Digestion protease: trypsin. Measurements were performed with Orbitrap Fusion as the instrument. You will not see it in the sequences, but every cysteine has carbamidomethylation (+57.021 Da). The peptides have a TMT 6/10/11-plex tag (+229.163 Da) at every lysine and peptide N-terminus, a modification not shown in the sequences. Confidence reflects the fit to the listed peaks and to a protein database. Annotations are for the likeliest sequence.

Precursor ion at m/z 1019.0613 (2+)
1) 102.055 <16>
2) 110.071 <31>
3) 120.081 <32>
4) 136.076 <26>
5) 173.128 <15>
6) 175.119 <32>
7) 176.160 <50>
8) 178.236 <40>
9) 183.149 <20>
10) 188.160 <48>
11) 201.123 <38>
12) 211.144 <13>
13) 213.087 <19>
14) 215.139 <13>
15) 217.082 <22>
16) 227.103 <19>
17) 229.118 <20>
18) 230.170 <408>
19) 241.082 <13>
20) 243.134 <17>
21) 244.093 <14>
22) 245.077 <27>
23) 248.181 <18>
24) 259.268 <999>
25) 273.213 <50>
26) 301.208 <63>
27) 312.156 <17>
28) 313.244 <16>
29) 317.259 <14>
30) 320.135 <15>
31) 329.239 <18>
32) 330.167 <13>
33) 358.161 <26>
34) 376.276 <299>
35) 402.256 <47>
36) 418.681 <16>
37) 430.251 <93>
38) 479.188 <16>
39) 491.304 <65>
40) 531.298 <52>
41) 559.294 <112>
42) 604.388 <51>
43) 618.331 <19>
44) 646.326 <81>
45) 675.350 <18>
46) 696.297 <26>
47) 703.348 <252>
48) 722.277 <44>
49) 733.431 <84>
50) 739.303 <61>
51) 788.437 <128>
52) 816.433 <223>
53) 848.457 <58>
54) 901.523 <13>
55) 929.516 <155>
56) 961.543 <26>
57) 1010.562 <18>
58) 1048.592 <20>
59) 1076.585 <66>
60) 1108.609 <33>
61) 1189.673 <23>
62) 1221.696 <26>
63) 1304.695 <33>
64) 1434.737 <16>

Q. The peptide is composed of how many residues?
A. Residue count: 14.

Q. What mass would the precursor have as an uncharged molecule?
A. Taking the proton mass 1.00728 off the m/z and then multiplying by 2 gives 2036.108 Da.

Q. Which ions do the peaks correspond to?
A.
mz,ion
102.06,immonium E
120.08,immonium F
201.12,int(ID-CO)
215.14,int(EI-CO)
217.08,int(ES)
229.12,int(ID)
230.17,tag ion
243.13,int(EI)
245.08,int(DE)
273.21,a1
301.21,b1
358.16,int(IDE)
376.28,y1
402.26,a2
430.25,b2
491.30,y2
531.30,a3
559.29,b3
604.39,y3
618.33,a4
646.33,b4
675.35,a5
703.35,b5
733.43,y4
788.44,a6
816.43,b6
848.46,y5
901.52,a7
929.52,b7
961.54,y6
1048.59,a8
1076.59,b8
1108.61,y7
1189.67,b9
1221.70,y8
1304.70,b10

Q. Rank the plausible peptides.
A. AEESGIIFIDEIDK, probability 99%

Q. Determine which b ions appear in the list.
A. b1, b2, b3, b4, b5, b6, b7, b8, b9 and b10.

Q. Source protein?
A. ATP-dependent protease ATPase subunit ClpY (clpY, P39778), residues 270 to 283.

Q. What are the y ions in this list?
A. y1, y2, y3, y4, y5, y6, y7 and y8.

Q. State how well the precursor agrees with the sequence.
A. The computed m/z is 1019.0614; the error is therefore -0.1 ppm.